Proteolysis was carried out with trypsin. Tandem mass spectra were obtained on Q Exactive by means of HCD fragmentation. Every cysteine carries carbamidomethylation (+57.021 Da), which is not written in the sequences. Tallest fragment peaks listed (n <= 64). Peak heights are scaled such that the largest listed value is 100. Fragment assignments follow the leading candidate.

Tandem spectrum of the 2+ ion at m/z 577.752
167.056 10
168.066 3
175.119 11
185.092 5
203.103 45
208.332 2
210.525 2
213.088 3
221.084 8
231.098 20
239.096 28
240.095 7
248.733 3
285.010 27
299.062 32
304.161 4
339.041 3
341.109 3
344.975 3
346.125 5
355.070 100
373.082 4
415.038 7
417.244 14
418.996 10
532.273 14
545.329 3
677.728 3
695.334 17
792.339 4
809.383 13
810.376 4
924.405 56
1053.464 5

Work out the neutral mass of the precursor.
(m/z − 1.00728) × 2 = 1153.489 Da.

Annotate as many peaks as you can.
175.119 -> y1, 304.161 -> y2, 417.244 -> y3, 532.273 -> y4, 695.334 -> y5, 809.383 -> y6, 924.405 -> y7, 231.098 -> b2, 346.125 -> b3, 213.088 -> b2-H2O, 203.103 -> a2

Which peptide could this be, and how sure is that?
TEDNYDLER
Probability: 0.99

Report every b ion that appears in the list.
b2 and b3.

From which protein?
Lon protease (lon, O66605), residues 319 to 327.